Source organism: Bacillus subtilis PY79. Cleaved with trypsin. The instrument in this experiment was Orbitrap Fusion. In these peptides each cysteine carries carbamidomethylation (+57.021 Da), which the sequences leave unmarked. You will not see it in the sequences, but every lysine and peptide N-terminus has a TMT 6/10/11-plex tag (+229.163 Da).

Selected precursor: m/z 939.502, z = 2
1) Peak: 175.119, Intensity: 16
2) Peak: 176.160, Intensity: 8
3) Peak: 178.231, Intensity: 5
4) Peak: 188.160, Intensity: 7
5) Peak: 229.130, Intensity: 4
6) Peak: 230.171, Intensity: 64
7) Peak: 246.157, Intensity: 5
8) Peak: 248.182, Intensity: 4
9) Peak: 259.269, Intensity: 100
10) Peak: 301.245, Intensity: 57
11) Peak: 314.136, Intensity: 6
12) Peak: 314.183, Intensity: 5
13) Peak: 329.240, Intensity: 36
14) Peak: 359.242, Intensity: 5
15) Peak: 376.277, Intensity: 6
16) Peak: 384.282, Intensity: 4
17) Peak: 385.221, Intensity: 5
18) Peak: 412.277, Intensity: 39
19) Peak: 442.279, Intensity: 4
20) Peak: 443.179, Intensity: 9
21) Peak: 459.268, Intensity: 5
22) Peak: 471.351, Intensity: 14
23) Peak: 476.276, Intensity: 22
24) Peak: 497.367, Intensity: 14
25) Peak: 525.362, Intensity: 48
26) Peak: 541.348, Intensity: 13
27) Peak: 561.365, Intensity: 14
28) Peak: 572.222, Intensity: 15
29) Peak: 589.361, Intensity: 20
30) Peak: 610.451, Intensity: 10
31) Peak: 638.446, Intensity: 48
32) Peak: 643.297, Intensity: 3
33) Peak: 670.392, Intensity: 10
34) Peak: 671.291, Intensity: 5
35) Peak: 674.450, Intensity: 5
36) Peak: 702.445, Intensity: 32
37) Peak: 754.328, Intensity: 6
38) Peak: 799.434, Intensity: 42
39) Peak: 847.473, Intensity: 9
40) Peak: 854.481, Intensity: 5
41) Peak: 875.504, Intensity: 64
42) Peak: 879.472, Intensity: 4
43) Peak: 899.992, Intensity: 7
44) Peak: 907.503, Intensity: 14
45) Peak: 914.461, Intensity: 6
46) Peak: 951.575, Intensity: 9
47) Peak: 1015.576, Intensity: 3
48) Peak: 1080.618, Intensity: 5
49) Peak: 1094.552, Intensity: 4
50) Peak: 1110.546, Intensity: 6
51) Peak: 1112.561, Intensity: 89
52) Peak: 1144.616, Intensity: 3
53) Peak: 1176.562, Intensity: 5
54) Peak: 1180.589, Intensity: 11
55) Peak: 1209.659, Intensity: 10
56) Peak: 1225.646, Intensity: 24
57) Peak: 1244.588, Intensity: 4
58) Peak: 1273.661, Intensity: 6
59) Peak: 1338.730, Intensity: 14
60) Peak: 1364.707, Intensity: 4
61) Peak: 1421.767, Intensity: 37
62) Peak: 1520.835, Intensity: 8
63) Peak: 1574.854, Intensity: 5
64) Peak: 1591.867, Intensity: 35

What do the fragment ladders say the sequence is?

From precursor m/z 939.502 and charge 2+, the neutral mass comes to 1876.989 Da.

y series from the C-terminal end, starting value H2O + H+ (19.018):
y1 175.119: +156.101 = R
y2 246.157: +71.038 = A
y3 359.242: +113.085 = L/I
y ion 1176.562: +817.320 = an unassigned stretch
Last y ion to whole peptide (MH+): 701.43 = a gap that may be D + K(+229.16), after taking off the terminal +229.16 (this step gives no order)

The b-ion series, read from the N-terminus, with a start of 1.007 (one proton):
b1 329.240: +328.233 = V with the terminal +229.16
b2 476.276: +147.036 = M(+15.99)
b3 589.361: +113.085 = L/I
b4 702.445: +113.084 = L/I
b ion 1015.576: +313.131 = an unassigned stretch
b ion 1144.616: +129.040 = E
b ion 1273.661: +129.045 = E

Given the precursor mass, the b ion at 1273.661 and the y ion at 359.242 break bonds that are 246.10 apart: a gap that may be M(+15.99) + V (this step gives no order)

From these steps alone: VM[Oxidation]LL[gap 313.131]EE[gap 246.10]LAR. Leu and Ile weigh the same, so both are written L.

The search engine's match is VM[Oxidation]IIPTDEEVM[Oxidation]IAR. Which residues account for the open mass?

313.131: PTD, 313.127 by calculation
246.10: VM[Oxidation], 246.104 by calculation
The peptide's calculated mass is 1876.984 Da.

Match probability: 99%
Peak labels:
- y1, 175.119
- y2, 246.157
- y3, 359.242
- y10, 1176.562
- b1, 329.240
- b2, 476.276
- b3, 589.361
- b4, 702.445
- b7, 1015.576
- b8, 1144.616
- b9, 1273.661
- y2-NH3, 229.130
- y4-CH4SO, 442.279
- y5-CH4SO, 541.348
- y6-CH4SO, 670.392
- y7-CH4SO, 799.434
- y8-CH4SO, 914.461
- y10-CH4SO, 1112.561
- y11-CH4SO, 1225.646
- y12-CH4SO, 1338.730
- b2-CH4SO, 412.277
- b3-CH4SO, 525.362
- b4-CH4SO, 638.446
- b7-CH4SO, 951.575
- b8-CH4SO, 1080.618
- b9-CH4SO, 1209.659
- a1, 301.245
- a3, 561.365
- a4, 674.450
- precursor-CH4SO++, 907.503
- PTD internal, 314.136
- PTDE internal, 443.179
- PTDEE internal, 572.222
- PTDEEV internal, 671.291
- whole tag, 230.171